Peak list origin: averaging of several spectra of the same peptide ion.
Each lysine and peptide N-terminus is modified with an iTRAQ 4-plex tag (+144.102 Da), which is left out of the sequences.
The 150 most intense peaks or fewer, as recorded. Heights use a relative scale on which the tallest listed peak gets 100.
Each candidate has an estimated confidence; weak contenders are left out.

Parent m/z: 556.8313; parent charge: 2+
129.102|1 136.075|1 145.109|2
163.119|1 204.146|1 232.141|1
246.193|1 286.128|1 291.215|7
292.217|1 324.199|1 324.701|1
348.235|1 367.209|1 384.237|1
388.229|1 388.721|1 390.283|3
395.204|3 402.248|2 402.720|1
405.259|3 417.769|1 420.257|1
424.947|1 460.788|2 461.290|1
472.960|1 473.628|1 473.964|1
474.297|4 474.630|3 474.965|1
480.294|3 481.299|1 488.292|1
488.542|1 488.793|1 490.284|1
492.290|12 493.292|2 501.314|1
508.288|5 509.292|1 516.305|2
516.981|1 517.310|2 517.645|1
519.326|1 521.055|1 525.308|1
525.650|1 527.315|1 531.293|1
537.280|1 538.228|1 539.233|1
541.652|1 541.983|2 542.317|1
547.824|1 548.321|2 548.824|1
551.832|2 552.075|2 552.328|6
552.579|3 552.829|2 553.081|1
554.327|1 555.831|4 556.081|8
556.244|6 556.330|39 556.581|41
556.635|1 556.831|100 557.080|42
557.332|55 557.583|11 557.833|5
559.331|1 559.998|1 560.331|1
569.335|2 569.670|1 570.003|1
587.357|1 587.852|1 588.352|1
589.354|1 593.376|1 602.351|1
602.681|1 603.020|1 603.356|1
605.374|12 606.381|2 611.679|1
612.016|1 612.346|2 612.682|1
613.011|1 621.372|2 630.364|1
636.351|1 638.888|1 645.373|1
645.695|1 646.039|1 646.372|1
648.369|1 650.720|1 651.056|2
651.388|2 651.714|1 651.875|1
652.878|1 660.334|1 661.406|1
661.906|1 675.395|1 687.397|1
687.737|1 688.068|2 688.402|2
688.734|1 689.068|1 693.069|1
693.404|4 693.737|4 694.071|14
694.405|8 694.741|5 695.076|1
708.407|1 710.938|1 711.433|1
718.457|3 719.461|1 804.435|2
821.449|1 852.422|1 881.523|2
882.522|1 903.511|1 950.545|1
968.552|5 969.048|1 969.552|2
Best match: SYIISNK (99%)
Explained intensity: 44%
Explained peaks: 136.075 = Y immonium | 145.109 = intact tag | 204.146 = a1 | 232.141 = b1 | 291.215 = y1 | 292.217 = y1 iso1 | 367.209 = a2 | 388.229 = y2-NH3 | 395.204 = b2 | 405.259 = y2 | 480.294 = a3 | 481.299 = a3 iso1 | 492.290 = y3 | 493.292 = y3 iso1 | 508.288 = b3 | 509.292 = b3 iso1 | 547.824 = parent-H2O(2+) | 548.321 = parent-NH3(2+) | 548.824 = parent-NH3(2+) iso1 | 556.831 = parent(2+) | 557.332 = parent(2+) iso1 | 557.833 = parent(2+) iso2 | 587.357 = y4-H2O | 588.352 = y4-H2O iso1 | 593.376 = a4 | 603.356 = b4-H2O | 605.374 = y4 | 606.381 = y4 iso1 | 621.372 = b4 | 708.407 = b5 | 718.457 = y5 | 719.461 = y5 iso1 | 804.435 = b6-H2O | 881.523 = y6 | 882.522 = y6 iso1

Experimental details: The sample comes from Plasmodium falciparum. How were the ions fragmented? By HCD.